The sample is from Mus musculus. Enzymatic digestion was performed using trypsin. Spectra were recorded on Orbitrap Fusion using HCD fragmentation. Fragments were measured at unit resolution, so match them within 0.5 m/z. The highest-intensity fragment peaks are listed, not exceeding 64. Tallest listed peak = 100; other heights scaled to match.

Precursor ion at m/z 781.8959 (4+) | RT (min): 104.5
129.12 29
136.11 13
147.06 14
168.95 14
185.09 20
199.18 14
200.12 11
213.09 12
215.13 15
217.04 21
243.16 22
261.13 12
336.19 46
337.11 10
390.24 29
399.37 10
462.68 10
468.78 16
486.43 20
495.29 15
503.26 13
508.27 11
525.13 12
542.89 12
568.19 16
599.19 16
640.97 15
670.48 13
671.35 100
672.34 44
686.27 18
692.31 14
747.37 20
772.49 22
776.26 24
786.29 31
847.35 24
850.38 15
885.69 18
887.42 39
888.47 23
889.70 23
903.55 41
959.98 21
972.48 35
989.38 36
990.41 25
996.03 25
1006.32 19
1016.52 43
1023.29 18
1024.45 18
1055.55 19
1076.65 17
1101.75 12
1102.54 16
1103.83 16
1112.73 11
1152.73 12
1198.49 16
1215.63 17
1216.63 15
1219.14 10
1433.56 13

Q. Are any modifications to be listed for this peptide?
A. No, none.

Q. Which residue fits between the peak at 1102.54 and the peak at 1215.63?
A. Observed 113.09, residue mass 113.08, matched to leucine or isoleucine (L/I).

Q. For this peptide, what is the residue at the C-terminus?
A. Lysine [K].

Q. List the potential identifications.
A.
1) QTFERLVDIICDKMSESLETDPAITAAK, probability 0.99

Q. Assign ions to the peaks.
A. y_1 147.06; y_4 390.24; y_5 503.26; y_7 671.35; y_7++ 336.19; y_8 786.29; y_9 887.42; y_10 1016.52; y_12 1216.63; y_17++ 903.55; b_8 989.38; b_8++ 495.29; b_9 1102.54; b_10 1215.63; b_12 1433.56; b_14++ 847.35; y_1-H2O 129.12; b_2-NH3 213.09; b_8-NH3 972.48; a_6 747.37; y_7 13C 672.34; y_9 13C 888.47; b_8 13C 990.41

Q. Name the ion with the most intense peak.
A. What appears at m/z 671.35 is y_7, namely the last 7 residues (PAITAAK), charge 1+.